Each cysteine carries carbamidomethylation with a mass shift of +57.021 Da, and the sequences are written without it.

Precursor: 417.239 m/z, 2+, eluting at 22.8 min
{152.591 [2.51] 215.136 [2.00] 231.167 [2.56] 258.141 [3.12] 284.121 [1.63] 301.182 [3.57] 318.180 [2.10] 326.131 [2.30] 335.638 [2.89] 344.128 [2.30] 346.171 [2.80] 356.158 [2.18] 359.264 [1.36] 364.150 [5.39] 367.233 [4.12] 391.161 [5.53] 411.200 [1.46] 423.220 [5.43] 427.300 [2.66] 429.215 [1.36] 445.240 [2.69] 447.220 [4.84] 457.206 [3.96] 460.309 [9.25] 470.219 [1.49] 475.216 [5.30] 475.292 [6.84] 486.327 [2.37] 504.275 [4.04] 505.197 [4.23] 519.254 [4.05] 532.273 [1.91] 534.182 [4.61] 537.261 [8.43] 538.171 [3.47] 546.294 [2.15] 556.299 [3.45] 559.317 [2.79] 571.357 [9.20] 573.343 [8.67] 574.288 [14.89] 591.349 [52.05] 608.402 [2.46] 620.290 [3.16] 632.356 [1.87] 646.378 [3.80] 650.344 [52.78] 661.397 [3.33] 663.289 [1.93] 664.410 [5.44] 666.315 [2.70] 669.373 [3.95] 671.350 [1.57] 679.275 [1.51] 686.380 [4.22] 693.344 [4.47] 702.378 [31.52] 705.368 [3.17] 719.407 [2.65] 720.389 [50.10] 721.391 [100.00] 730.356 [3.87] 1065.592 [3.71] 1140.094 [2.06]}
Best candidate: LEMTLVK (0.95)
Mods: none
Molecular formula: C37H68N8O11S
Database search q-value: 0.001
From protein: CORD and CS domain protein (PDIGIT_LOCUS974, A0A9W4U414)
Location: 282-288
Neutral mass: 832.463 Da
Residues whose order the peaks leave open: L5-K7
Peak identities: y3 (359.264), y4 (460.309), y5 (591.349), y6 (720.389), b4 (475.216), y5-H2O (573.343), y6-H2O (702.378), b3-H2O (356.158), b4-H2O (457.206), a2 (215.136), a4 (447.220)

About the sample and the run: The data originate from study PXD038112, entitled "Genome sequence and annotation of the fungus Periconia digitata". The specimen is from Periconia digitata. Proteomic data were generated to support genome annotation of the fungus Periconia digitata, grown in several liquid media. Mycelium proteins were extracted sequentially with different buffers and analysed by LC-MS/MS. Proteins were proteolysed with trypsin. The spectra were recorded on timsTOF Pro.